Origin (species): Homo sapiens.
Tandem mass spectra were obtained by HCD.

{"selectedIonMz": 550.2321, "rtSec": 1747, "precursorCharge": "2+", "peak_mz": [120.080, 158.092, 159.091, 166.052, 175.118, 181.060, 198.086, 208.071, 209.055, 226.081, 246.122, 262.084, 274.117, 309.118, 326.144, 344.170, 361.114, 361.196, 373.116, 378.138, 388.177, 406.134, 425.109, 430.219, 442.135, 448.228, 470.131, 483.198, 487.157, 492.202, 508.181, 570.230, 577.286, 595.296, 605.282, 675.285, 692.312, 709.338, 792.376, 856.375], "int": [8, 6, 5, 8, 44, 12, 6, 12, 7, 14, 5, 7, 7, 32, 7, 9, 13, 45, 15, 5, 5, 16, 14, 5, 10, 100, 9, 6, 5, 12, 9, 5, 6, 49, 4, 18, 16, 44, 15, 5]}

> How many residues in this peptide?
Peptide length = 8 residues.

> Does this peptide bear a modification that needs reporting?
Yes, the peptide has oxidation on M3.

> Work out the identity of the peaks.
175.118 [y1 +R] | 361.196 [y2 +W] | 448.228 [y3 +S] | 595.296 [y4 +F] | 709.338 [y5 +N] | 856.375 [y6 +M(ox)] | 158.092 [y1-NH3] | 344.170 [y2-NH3] | 430.219 [y3-H2O] | 577.286 [y4-H2O] | 692.312 [y5-NH3] | 792.376 [y6-CH4SO] | 226.081 [b2-H2O] | 373.116 [b3-H2O] | 487.157 [b4-H2O] | 246.122 [int(SW-CO)] | 262.084 [int(NM(ox))] | 274.117 [int(SW)] | 120.080 [imm(F)] | 159.091 [imm(W)]

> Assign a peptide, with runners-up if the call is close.
ENM(ox)NFSWR (confidence 99%)

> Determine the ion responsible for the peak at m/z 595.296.
The peak at m/z 595.296 is y4: the last 4 residues (FSWR), charge 1+.

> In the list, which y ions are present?
y1, y2, y3, y4, y5 and y6.

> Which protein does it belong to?
RNA-binding protein FUS (FUS, P35637), residues 434 to 441.

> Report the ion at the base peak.
m/z 448.228 = y3; the last 3 residues (SWR), charge 1+.